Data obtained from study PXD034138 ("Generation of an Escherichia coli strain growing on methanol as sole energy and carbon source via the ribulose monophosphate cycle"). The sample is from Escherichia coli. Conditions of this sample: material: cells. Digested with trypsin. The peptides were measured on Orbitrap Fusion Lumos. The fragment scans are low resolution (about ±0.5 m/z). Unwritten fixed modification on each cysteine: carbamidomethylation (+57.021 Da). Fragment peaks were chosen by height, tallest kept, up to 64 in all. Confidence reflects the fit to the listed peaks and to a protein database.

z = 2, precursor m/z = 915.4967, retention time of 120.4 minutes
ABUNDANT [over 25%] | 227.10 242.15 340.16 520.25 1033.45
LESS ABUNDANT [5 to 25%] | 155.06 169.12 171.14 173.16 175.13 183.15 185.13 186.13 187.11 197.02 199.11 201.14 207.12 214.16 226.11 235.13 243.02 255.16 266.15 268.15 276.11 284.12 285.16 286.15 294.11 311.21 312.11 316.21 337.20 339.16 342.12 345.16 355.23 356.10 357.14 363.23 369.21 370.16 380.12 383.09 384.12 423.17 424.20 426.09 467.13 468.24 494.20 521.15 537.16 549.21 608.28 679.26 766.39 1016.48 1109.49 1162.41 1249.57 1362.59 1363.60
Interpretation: (+42.01)-ALLQISEPGLSAAPHQR (99%)
Modifications: acetylation on the N-terminus
Formula: C80H132N24O25
Intensity explained: 52%
Cleavages seen: 11 of 16
Observed mass: 1828.979 Da
Stretches of unproven order: A1-L2, P8-L10, P14-Q16
Peak annotations: 175.13 is y1, 199.11 is a2, 227.10 is b2, 286.15 is y2-NH3, 312.11 is a3, 340.16 is b3, 423.17 is y3-NH3, 468.24 is b4, 520.25 is y4-NH3, 521.15 is y4-NH3 M+1, 537.16 is y4, 608.28 is y5, 679.26 is y6, 766.39 is y7, 1016.48 is y10-NH3, 1033.45 is y10, 1162.41 is y11, 1249.57 is y12, 1362.59 is y13, 1363.60 is y13 M+1